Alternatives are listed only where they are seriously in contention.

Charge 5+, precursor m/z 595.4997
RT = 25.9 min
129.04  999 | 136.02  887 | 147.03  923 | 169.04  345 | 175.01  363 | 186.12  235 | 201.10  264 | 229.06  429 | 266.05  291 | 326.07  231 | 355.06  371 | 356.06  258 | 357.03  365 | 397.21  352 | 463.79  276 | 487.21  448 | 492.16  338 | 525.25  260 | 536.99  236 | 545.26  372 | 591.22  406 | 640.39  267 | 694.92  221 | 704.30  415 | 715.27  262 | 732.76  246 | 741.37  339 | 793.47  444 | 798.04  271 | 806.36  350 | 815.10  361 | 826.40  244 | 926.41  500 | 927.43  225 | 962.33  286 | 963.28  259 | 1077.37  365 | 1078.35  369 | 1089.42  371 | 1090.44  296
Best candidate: SSSYVHGGLDSNGKPVEAVYGQTDIHKK (0.90)
Formula: C129H201N37O44; Error: -0.2 ppm; Intensity explained: 44%; Cleavages seen: 8 of 27; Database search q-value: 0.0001; Organism: Xenopus laevis; Measured neutral mass: 2972.462 Da; Order not fixed by the main ion series: S3-V16, E17-V19, G21-Q22, I25-K27
Interpreted peaks:
| m/z | ion |
|---|---|
| 129.04 | y1-H2O |
| 136.02 | imm Y |
| 147.03 | y1 |
| 175.01 | b2 |
| 463.79 | y8^2+ or b14^3+ |
| 525.25 | y4 |
| 545.26 | y9^2+ |
| 640.39 | y5 |
| 694.92 | y12^2+ |
| 741.37 | y6 |
| 793.47 | b16^2+ |
| 926.41 | y8 |
| 927.43 | y8 M+1 |
| 1089.42 | y9 |

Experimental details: The sample derives from Xenopus laevis. The sample: material: egg extract; extract: biotinylated H3.3 N-terminal tail peptide pull-down, streptavidin beads. Digestion of the proteins employed trypsin. How were the spectra acquired? On Orbitrap Fusion, using HCD. Fragment tolerance: 0.5 m/z.